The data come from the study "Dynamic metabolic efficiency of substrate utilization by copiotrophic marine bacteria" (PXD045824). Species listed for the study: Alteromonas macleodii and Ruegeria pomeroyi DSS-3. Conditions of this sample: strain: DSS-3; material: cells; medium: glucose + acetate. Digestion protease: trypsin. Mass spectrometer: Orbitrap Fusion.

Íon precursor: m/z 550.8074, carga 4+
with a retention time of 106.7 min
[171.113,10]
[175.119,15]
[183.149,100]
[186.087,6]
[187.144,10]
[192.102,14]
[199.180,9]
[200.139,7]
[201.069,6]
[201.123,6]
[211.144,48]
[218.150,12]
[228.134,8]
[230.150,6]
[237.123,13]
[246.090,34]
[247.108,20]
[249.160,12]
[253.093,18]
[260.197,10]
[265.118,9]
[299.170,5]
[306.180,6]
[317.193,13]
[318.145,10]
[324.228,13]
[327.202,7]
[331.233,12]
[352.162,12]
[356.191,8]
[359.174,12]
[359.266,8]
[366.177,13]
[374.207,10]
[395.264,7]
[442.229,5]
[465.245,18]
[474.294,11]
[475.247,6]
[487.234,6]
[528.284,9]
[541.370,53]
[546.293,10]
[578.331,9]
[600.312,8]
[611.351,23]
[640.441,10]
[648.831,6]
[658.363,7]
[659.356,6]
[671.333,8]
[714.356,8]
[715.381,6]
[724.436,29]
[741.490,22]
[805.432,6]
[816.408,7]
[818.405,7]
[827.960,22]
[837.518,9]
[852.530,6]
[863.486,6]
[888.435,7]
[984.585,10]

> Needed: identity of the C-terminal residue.
K = lysine.

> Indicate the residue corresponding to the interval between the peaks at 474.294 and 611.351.
The interval measures 137.057 and matches histidine (H), residue mass 137.059.

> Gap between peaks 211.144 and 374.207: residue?
The gap equals 163.063 and corresponds to tyrosine (Y), which has a residue mass of 163.063.

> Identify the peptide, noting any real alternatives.
PIYTAPTKDTQFILHDVLK
Est. probability: 0.99

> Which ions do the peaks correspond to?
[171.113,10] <none>
[175.119,15] <none>
[183.149,100] <a2+>
[186.087,6] <none>
[187.144,10] <none>
[192.102,14] <none>
[199.180,9] <none>
[200.139,7] <none>
[201.069,6] <none>
[201.123,6] <none>
[211.144,48] <b2+>
[218.150,12] <none>
[228.134,8] <none>
[230.150,6] <none>
[237.123,13] <none>
[246.090,34] <none>
[247.108,20] <none>
[249.160,12] <none>
[253.093,18] <none>
[260.197,10] <y2+>
[265.118,9] <none>
[299.170,5] <none>
[306.180,6] <y5++>
[317.193,13] <none>
[318.145,10] <none>
[324.228,13] <none>
[327.202,7] <int. PTK>
[331.233,12] <none>
[352.162,12] <int. HDV>
[356.191,8] <none>
[359.174,12] <none>
[359.266,8] <y3+>
[366.177,13] <int. LHD>
[374.207,10] <b3+>
[395.264,7] <none>
[442.229,5] <int. PTKD>
[465.245,18] <int. LHDV>
[474.294,11] <y4+>
[475.247,6] <none>
[487.234,6] <none>
[528.284,9] <b5-H2O+>
[541.370,53] <none>
[546.293,10] <b5+>
[578.331,9] <none>
[600.312,8] <none>
[611.351,23] <y5+>
[640.441,10] <none>
[648.831,6] <none>
[658.363,7] <none>
[659.356,6] <none>
[671.333,8] <int. PTKDTQ>
[714.356,8] <none>
[715.381,6] <none>
[724.436,29] <y6+>
[741.490,22] <none>
[805.432,6] <none>
[816.408,7] <none>
[818.405,7] <none>
[827.960,22] <y14++>
[837.518,9] <y7+>
[852.530,6] <none>
[863.486,6] <y15++>
[888.435,7] <none>
[984.585,10] <y8+>